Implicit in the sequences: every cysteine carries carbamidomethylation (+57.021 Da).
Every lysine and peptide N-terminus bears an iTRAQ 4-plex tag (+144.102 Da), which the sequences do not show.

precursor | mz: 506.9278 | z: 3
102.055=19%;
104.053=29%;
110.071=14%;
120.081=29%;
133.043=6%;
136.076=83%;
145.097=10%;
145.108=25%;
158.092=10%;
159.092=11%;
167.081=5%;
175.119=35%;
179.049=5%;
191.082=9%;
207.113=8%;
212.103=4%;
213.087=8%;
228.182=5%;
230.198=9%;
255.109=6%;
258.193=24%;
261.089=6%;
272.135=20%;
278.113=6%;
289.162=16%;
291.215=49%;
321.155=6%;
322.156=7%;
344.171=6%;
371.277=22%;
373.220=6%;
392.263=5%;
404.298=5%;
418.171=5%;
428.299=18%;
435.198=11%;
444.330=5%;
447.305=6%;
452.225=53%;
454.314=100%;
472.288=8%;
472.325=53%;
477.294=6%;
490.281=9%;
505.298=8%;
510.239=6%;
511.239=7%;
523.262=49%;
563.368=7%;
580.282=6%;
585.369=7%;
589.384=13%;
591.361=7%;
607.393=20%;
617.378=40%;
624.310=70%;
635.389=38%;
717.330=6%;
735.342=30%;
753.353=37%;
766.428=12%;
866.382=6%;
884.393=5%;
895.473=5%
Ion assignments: 175.119 y1 | 289.162 y2 | 452.225 y3 | 523.262 y4 | 624.310 y5 | 753.353 y6 | 884.393 y7 | 258.193 b1 | 371.277 b2 | 472.325 b3 | 635.389 b4 | 766.428 b5 | 895.473 b6 | 158.092 y1-NH3 | 272.135 y2-NH3 | 435.198 y3-NH3 | 735.342 y6-H2O | 866.382 y7-H2O | 454.314 b3-H2O | 617.378 b4-H2O | 230.198 a1 | 444.330 a3 | 607.393 a4 | 261.089 int(ME) | 278.113 int(YN) | 102.055 E immonium | 104.053 M immonium | 136.076 Y immonium | 145.108 cleaved tag
Top candidate: LLTYMETAYNR (0.99)
PTMs: only the fixed ones; Chemical formula: C65[13C]3H107N16[15N]O20S; Monoisotopic mass: 1517.7670 Da; Explained intensity: 72%; Organism: Mus musculus

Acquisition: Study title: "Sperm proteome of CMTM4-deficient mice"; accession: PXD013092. Species: Mus musculus. Conditions of this sample: material: sperm; itraq mix: Cmtm4 knockout and wild type. The enzyme used for digestion was trypsin. Instrument for these spectra: Q Exactive.